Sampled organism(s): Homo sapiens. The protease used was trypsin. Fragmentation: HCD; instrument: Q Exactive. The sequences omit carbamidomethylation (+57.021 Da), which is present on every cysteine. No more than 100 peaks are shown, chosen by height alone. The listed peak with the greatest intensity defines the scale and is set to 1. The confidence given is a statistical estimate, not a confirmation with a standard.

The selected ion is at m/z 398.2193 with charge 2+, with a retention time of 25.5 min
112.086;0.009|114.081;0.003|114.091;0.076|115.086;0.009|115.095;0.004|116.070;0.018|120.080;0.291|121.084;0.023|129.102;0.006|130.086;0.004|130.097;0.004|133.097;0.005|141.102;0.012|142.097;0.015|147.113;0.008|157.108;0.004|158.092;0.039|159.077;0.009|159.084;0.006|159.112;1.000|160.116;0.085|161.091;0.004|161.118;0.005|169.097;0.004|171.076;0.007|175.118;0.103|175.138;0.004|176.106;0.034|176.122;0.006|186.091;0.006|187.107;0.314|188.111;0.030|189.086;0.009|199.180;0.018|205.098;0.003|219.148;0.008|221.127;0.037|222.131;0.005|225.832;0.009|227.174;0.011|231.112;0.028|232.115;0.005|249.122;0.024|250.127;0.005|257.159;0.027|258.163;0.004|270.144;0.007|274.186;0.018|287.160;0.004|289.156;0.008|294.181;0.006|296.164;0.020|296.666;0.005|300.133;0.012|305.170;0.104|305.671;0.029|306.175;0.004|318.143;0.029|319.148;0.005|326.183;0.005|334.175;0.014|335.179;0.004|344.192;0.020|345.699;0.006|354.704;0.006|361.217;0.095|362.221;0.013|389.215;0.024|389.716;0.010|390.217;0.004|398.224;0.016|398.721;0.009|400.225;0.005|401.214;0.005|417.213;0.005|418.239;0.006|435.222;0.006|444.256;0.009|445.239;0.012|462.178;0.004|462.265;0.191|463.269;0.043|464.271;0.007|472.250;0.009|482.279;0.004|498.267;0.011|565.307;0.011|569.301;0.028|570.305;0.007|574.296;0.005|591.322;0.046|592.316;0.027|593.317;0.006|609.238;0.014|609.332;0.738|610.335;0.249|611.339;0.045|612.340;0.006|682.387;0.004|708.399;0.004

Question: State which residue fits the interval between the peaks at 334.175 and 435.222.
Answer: A residue mass of 101.048, that of threonine (T), matches the observed gap of 101.047.

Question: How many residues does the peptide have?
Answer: It contains 7 residues.

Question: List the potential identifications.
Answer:
- SVFTSVR, 99%

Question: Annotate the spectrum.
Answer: 175.12 = y_1, 274.19 = y_2, 361.22 = y_3, 462.27 = y_4, 609.33 = y_5, 305.17 = y_5^2+, 708.40 = y_6, 354.70 = y_6^2+, 187.11 = b_2, 334.18 = b_3, 435.22 = b_4, 157.11 = y_1-18, 158.09 = y_1-17, 257.16 = y_2-17, 344.19 = y_3-17, 444.26 = y_4-18, 445.24 = y_4-17, 591.32 = y_5-18, 296.16 = y_5-18^2+, 345.70 = y_6-18^2+, 169.10 = b_2-18, 417.21 = b_4-18, 159.11 = a_2, 389.22 = p-18^2+, 161.09 = int(TS-28), 171.08 = int(TS-18), 189.09 = int(TS), 221.13 = int(FT-28), 231.11 = int(FT-18), 249.12 = int(FT), 112.09 = immonium R-17, 120.08 = immonium F, 121.08 = immonium F isotope, 160.12 = a_2 isotope, 161.12 = a_2 2nd isotope, 176.12 = y_1 isotope, 188.11 = b_2 isotope, 222.13 = int(FT-28) isotope, 232.12 = int(FT-18) isotope, 250.13 = int(FT) isotope, 258.16 = y_2-17 isotope, 296.67 = y_5-18^2+ isotope, 305.67 = y_5^2+ isotope, 306.18 = y_5^2+ 2nd isotope, 335.18 = b_3 isotope, 362.22 = y_3 isotope, 389.72 = p-18^2+ isotope, 390.22 = p-18^2+ 2nd isotope, 463.27 = y_4 isotope, 464.27 = y_4 2nd isotope, 610.34 = y_5 isotope, 611.34 = y_5 2nd isotope, 612.34 = y_5 3rd isotope

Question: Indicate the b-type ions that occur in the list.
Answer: b2, b3 and b4.

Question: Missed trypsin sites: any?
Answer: Zero missed sites.